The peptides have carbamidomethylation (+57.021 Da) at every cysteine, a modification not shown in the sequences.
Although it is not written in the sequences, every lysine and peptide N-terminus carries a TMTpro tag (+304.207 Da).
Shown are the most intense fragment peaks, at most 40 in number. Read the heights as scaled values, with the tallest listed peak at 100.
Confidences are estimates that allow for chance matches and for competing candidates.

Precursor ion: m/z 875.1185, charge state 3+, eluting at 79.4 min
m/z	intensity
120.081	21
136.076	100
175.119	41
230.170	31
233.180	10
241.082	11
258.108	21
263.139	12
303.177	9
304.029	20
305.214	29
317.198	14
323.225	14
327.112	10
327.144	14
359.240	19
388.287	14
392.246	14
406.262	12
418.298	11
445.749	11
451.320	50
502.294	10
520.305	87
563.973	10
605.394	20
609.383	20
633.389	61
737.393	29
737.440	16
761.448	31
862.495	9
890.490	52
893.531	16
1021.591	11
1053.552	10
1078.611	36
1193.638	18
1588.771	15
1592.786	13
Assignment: SQIQEYVDYN(deam)GGAGVQHIALR, 0.99
Modified residues: deamidation on N10 | Formula: C109[13C]7H180N30[15N]2O37 | Explained intensity: 66% | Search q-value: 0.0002 | From protein: 4-hydroxyphenylpyruvate dioxygenase (Hpd, P32755) | Residues: 250-270 | Taxon: Rattus norvegicus | Precursor neutral mass: 2622.334 Da | Order taken from the database: V7-Y9, G12-A13, G14-V15, H17-I18, A19-L20
Fragment annotation:
175.119,y1+
359.240,y3+
609.383,y5+
737.440,y6+
893.531,y8+
1021.591,y10+
1078.611,y11+
1193.638,y12+
392.246,b1+
520.305,b2+
633.389,b3+
761.448,b4+
890.490,b5+
1053.552,b6+
502.294,b2-H2O+
605.394,a3+
862.495,a5+
258.108,int(QE)
263.139,int(YV)
136.076,imm Y
305.214,intact tag

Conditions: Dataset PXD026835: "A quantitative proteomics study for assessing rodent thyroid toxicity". The analysed material came from Rattus norvegicus. The sample: strain: Wistar (RjHan:WI), male; material: liver; fraction: 2. The enzyme used for digestion was trypsin. The peptide ions were fragmented by HCD; the mass spectrometer was Q Exactive HF.